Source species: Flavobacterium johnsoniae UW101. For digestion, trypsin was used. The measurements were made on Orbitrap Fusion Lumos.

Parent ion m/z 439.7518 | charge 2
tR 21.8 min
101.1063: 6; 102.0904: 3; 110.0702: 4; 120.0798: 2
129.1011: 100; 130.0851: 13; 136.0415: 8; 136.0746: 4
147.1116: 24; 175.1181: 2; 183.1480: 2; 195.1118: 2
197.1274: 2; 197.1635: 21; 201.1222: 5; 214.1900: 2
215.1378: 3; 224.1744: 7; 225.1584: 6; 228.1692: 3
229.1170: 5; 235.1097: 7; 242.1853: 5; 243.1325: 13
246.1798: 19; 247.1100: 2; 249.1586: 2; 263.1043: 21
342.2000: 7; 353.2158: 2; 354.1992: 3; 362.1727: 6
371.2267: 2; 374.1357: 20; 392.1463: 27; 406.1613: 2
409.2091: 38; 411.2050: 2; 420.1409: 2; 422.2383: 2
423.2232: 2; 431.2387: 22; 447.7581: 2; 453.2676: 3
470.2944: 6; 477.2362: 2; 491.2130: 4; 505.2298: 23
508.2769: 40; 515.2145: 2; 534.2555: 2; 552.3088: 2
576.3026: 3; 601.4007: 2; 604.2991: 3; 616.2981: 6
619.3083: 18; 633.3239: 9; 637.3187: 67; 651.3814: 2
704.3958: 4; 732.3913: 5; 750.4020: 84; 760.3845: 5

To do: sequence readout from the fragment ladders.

The precursor m/z of 439.7518 at charge 2+ translates to a neutral mass of 877.489 Da.

y series, read from the C-terminus, beginning at water plus a proton (19.018):
y1 147.1116: +128.0938 = K
y2 246.1798: +99.0682 = V
y3 409.2091: +163.0293 = M(+31.99)
y4 508.2769: +99.0678 = V
y5 637.3187: +129.0418 = E
y6 750.4020: +113.0833 = L/I
Subtracting the last y ion from MH+: 128.09 = K

b ions read from the N-terminal end; the starting point is a proton (1.007):
b2 242.1853: +241.1780 = a gap, perhaps K + L/I
b3 371.2267: +129.0414 = E
b4 470.2944: +99.0677 = V
b5 633.3239: +163.0295 = M(+31.99)
b6 732.3913: +99.0674 = V
Last b ion to MH+ minus water: 128.09 = K

Calculated mass 877.494 Da; matched peptide KLEVM(+31.99)VK. Telling L from I takes more than these masses.

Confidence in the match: strong
Explained peaks:
a1	101.1063
y1-H2O	129.1011
y1-NH3	130.0851
y1	147.1116
int(EV-CO)	201.1222
a2	214.1900
int(LE-CO)	215.1378
b2-H2O	224.1744
b2-NH3	225.1584
y2-H2O	228.1692
int(EV)	229.1170
int(VM(+31.99)-CO)	235.1097
b2	242.1853
int(LE)	243.1325
y2	246.1798
int(VM(+31.99))	263.1043
int(LEV)	342.2000
b3-H2O	353.2158
b3-NH3	354.1992
int(VM(+31.99)V)	362.1727
b3	371.2267
int(EVM(+31.99)-H2O)	374.1357
int(EVM(+31.99))	392.1463
y3	409.2091
parent-NH3 2+	431.2387
b4-NH3	453.2676
b4	470.2944
int(EVM(+31.99)V)	491.2130
int(LEVM(+31.99))	505.2298
y4	508.2769
b5-NH3	616.2981
y5-H2O	619.3083
b5	633.3239
y5	637.3187
a6	704.3958
b6	732.3913
y6	750.4020